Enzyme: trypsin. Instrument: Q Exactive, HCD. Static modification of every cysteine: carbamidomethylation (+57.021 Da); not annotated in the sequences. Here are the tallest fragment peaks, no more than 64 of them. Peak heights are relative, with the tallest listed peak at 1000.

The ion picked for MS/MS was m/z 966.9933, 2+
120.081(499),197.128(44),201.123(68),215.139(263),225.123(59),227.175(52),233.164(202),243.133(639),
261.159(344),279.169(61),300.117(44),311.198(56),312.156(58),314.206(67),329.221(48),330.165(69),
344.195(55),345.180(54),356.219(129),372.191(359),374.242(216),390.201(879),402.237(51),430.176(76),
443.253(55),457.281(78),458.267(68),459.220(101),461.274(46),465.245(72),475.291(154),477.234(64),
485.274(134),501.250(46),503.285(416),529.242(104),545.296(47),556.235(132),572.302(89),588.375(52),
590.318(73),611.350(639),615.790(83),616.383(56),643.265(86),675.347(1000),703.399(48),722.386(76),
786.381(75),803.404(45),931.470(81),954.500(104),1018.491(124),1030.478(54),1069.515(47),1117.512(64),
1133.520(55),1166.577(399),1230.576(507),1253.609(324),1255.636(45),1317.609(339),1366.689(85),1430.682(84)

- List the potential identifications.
  EIFLLSPDSGAQPGM[+15.9949]QVK (99%)

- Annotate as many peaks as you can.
  374.242	y3
675.347	y6
803.404	y7
931.470	y9
1018.491	y10
1133.520	y11
1230.576	y12
615.790	y12^2+
1317.609	y13
1430.682	y14
243.133	b2
390.201	b3
503.285	b4
703.399	b6
611.350	y6-64
786.381	y7-17
954.500	y10-64
1166.577	y12-64
1253.609	y13-64
1366.689	y14-64
225.123	b2-18
372.191	b3-18
485.274	b4-18
215.139	a2
475.291	a4
201.123	int(LS)
227.175	int(LL)
233.164	int(IF-28)
261.159	int(IF)
300.117	int(SPD)
314.206	int(LLS)
430.176	int(QPGM[+15.9949])
461.274	int(FLLS)
529.242	int(PGM[+15.9949]QV)
556.235	int(PDSGAQ)
120.081	imm F

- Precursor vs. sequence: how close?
  The computed m/z is 966.9904; the error is therefore +3.0 ppm.

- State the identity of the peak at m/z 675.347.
  That's y6 at m/z 675.347, in other words the last 6 residues (PGMQVK), charge 1+.

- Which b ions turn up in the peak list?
  b2, b3, b4 and b6.

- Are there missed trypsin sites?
  There are none.